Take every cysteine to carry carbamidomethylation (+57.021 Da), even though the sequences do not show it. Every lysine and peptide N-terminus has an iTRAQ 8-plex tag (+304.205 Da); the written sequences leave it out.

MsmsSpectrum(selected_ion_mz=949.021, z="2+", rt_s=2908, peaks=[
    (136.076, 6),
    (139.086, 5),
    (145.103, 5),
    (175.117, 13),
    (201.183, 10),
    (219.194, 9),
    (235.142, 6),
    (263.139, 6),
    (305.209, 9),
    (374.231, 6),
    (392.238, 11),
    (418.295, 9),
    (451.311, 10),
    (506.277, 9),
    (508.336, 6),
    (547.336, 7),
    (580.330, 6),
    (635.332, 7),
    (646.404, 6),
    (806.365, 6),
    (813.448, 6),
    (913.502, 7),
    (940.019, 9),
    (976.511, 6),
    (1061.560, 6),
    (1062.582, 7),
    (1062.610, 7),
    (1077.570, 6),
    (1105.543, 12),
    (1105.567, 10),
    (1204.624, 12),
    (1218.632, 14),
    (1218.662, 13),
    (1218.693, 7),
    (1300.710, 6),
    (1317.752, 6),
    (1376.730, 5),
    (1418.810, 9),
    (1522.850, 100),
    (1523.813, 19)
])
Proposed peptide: SSTLQQLISETMVR
Certainty: 90%
Other possibilities: none
Calculated monoisotopic mass: 1896.0293 Da; Precursor neutral mass: 1896.027 Da; Order not shown by the fragments: S2-T3, Q5-L7, I8-E10, T11-V13
Fragment annotation: y1 = 175.117, whole tag = 305.209, b1 = 392.238, y4 = 506.277, b3 = 580.330, p-18(2+) = 940.019, b7 = 1062.610, y10 = 1204.624, y11-17 = 1300.710

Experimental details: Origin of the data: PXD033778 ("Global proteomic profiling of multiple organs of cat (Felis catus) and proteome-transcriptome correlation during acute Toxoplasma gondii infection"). Material from Felis catus was analysed. Conditions of this sample: time: 7 days post-infection. Proteolytic enzyme: trypsin. Instrument: TripleTOF 5600.